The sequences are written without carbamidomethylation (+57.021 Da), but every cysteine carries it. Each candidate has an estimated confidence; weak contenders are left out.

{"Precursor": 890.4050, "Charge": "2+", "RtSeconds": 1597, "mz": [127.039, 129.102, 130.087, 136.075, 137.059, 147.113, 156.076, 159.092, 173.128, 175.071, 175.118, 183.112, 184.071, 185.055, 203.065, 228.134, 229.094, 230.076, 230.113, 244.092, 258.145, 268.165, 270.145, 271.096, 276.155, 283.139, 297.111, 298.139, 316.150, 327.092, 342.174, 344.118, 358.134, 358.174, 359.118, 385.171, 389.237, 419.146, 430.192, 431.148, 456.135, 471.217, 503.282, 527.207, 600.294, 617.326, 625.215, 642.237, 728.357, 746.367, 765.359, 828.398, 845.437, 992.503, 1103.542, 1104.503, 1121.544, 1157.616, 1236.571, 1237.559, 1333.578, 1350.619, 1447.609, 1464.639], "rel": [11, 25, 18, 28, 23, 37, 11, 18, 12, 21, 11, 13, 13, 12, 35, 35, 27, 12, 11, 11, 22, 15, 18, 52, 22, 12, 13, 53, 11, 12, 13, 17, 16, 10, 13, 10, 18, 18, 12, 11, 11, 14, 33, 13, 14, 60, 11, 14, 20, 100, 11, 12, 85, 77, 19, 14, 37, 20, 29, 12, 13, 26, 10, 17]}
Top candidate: DSLNNDEFVENNLEK (prob. 99%)
Modifications: none | Calculated monoisotopic mass: 1778.7959 Da | Error: -0.2 ppm
What each peak is: 147.113 is y1, 276.155 is y2, 389.237 is y3, 503.282 is y4, 617.326 is y5, 746.367 is y6, 845.437 is y7, 992.503 is y8, 1121.544 is y9, 1236.571 is y10, 1350.619 is y11, 203.065 is b2, 316.150 is b3, 430.192 is b4, 129.102 is y1-H2O, 130.087 is y1-NH3, 258.145 is y2-H2O, 600.294 is y5-NH3, 728.357 is y6-H2O, 1103.542 is y9-H2O, 1333.578 is y11-NH3, 185.055 is b2-H2O, 298.139 is b3-H2O, 527.207 is b5-NH3, 642.237 is b6-NH3, 175.071 is a2, 228.134 is int(LN), 229.094 is int(NN), 230.076 is int(ND), 244.092 is int(EN), 342.174 is int(LNN), 344.118 is int(NND), 358.134 is int(ENN), 359.118 is int(NDE), 471.217 is int(ENNL)

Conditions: Source species: Plasmodium falciparum 3D7. Conditions of this sample: genotype: episomal PfRbx1-myc expression; treatment: Myc-Trap immunoprecipitation; extract: anti-Myc immunoprecipitate eluate. The digest was prepared with trypsin. Instrument: Q Exactive HF (fragmentation by HCD).